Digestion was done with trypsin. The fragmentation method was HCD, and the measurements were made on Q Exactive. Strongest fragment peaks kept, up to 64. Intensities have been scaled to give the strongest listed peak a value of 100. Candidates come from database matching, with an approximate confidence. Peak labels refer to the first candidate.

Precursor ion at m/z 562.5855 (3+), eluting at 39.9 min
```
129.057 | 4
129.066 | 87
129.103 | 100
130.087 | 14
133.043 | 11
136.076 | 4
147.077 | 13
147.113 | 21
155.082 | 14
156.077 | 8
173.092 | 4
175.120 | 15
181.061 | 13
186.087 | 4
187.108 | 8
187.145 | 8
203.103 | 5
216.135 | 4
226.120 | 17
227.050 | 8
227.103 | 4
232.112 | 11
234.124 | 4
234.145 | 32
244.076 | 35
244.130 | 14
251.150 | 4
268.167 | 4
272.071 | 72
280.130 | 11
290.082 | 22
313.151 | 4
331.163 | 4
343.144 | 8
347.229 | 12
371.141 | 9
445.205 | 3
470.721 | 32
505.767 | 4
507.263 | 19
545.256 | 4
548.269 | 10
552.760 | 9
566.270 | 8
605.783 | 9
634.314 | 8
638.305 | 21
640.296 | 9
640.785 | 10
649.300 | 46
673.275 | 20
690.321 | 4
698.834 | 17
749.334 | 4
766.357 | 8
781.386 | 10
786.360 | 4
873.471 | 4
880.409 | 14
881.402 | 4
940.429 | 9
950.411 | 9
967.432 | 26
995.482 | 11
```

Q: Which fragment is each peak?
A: y1+ (147.11); y2+ (234.15); y3+ (347.23); y4+ (507.26); y5+ (638.31); y6+ (766.36); y7+ (880.41); y8+ (967.43); y9++ (548.27); y10++ (605.78); y11++ (649.30); y12++ (698.83); b2+ (290.08); y1-H2O+ (129.10); y1-NH3+ (130.09); y2-H2O+ (216.14); y6-NH3+ (749.33); y8-NH3+ (950.41); y11-H2O++ (640.30); y11-NH3++ (640.79); y12-NH3++ (690.32); b2-H2O+ (272.07); b3-H2O+ (371.14); internal-VS (187.11); internal-DK (244.13); internal-SDK-H2O (313.15); internal-SDK (331.16); internal-DKSN (445.21); immonium C(cam) (133.04)

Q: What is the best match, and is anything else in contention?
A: EC[Carbamidomethyl]VSDKSNQMC[Carbamidomethyl]LSK, near certain

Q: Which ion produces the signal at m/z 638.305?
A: The annotation at m/z 638.305 is y5+, which stands for the last 5 residues (MCLSK), charge 1+.

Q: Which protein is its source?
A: Tr-type G domain-containing protein (NEMVEDRAFT_v1g162182, A7RSB9), residues 553 to 566 (other genes whose proteins hold it: 1).

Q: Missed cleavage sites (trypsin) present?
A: The chain stayed uncut after K6, which makes 1.

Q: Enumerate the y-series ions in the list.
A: y1, y2, y3, y4, y5, y6, y7, y8, y9, y10, y11 and y12.